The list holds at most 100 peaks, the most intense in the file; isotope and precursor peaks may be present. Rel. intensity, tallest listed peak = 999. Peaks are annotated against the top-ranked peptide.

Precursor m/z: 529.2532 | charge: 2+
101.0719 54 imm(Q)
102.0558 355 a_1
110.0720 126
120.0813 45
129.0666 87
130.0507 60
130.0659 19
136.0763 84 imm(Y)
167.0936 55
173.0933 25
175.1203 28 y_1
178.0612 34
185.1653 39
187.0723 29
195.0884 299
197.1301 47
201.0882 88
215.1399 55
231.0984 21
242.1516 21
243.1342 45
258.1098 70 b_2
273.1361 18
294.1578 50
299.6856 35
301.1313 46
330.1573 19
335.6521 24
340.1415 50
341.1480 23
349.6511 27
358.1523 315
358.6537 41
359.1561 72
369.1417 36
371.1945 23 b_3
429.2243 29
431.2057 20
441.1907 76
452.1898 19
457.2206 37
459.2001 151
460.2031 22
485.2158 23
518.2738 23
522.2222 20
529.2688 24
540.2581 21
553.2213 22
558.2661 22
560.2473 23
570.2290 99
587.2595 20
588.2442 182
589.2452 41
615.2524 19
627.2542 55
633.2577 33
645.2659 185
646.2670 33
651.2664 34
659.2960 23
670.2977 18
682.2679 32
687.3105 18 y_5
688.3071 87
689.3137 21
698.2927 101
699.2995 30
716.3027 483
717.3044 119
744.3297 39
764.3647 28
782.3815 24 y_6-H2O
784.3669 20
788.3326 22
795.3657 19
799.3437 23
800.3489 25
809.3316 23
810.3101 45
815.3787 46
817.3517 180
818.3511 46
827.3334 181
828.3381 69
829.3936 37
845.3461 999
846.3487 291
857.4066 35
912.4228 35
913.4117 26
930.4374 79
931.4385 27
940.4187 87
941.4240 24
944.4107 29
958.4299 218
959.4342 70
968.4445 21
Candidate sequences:
1. EQLDYYAR (30%)

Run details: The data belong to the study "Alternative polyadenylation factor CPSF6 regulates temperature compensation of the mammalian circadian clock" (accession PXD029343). This sample is of Homo sapiens origin. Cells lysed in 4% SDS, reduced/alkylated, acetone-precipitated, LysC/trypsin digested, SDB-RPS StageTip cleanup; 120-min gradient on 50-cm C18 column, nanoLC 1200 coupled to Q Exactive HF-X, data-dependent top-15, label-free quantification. Proteins were digested with trypsin. Fragmentation technique: HCD.